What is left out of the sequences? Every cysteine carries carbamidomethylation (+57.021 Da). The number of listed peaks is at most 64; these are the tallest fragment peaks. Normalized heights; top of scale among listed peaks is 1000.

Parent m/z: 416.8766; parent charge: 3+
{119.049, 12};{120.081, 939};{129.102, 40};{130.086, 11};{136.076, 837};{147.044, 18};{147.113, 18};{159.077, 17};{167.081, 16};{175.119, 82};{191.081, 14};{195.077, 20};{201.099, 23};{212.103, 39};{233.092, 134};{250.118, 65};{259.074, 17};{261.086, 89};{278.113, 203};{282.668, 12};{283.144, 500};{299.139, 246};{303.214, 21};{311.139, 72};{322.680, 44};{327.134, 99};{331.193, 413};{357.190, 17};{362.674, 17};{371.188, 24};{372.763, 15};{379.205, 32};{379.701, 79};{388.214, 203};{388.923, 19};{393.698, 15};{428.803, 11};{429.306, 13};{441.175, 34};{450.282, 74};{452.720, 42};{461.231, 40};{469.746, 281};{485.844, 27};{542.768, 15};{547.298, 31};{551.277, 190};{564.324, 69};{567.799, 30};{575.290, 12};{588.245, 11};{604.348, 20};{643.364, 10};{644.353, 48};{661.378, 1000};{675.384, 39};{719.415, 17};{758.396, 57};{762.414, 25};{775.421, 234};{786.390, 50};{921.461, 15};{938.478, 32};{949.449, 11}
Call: FYYNPNFKR (firm, 99%)
Molecular formula: C61H81N15O14
Mass error: -0.6 ppm
Intensity explained: 87%
Bond coverage: 8 of 8
Neutral mass: 1247.608 Da
Fragment ions: F immonium = 120.081 | Y immonium = 136.076 | y1 = 175.119 | internal-NP = 212.103 | internal-YN-CO = 250.118 | internal-YN = 278.113 | y4(2+) = 282.668 | a2 = 283.144 | internal-YY-CO = 299.139 | y2 = 303.214 | b2 = 311.139 | y5-NH3(2+) = 322.680 | internal-YY = 327.134 | y5(2+) = 331.193 | y6-NH3(2+) = 379.701 | y6(2+) = 388.214 | internal-YYN = 441.175 | y3 = 450.282 | y7-NH3(2+) = 461.231 | y7(2+) = 469.746 | y8-NH3(2+) = 542.768 | y4-NH3 = 547.298 | y8(2+) = 551.277 | y4 = 564.324 | b4 = 588.245 | y5-NH3 = 644.353 | y5 = 661.378 | y6-NH3 = 758.396 | y6 = 775.421 | y7-NH3 = 921.461 | y7 = 938.478

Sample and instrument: Recorded for this sample: run type: standard. The method of fragmentation was HCD. Material: synthetic peptides.